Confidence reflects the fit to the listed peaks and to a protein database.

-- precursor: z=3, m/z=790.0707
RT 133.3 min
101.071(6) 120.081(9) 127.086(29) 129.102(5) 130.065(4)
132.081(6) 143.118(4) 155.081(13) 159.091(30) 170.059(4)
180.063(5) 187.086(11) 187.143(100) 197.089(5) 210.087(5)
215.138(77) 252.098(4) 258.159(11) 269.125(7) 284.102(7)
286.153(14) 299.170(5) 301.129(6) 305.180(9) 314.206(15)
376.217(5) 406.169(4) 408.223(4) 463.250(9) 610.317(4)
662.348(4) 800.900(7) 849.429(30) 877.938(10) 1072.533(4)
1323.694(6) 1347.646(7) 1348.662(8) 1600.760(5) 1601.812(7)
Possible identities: {"TIVWNGPPGVFEFEK(cam)FSAGTK": "65%", "TIVWNGPPGVFEFE(cam)KFSAGTK": "5%"}
Precursor neutral mass: 2367.190 Da
Fragment annotation for the leading candidate: {"imm. F": 120.081, "internal GP-CO": 127.086, "y1-H2O": 129.102, "internal GP": 155.081, "imm. W": 159.091, "a2": 187.143, "b2": 215.138, "internal VW-CO": 258.159, "internal NGP": 269.125, "internal VW": 286.153, "internal WN": 301.129, "y3": 305.180, "b3": 314.206, "y4": 376.217, "y5": 463.250, "y6": 610.317, "y14^2": 800.900, "y15^2": 849.429, "y16^2": 877.938, "y11": 1347.646}

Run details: The biological source of the sample is Saccharomycopsis capsularis. The study asks whether the conserved tRNA-Leu(CAG) gene in Saccharomycopsis yeasts causes CUG codons to be translated as leucine, particularly during sporulation. This dataset profiles the proteome of vegetatively grown S. capsularis CBS7262. One sample was analysed as a fractionated digest and as a whole cell lysate, to check CUG codon translation by mass spectrometry. Recorded for this sample: strain: CBS7262; material: cells; time: vegetative growth, 3 days; medium: YPD agar. Protein digestion was performed with trypsin. Fragmentation was carried out by HCD, with Q Exactive as the instrument.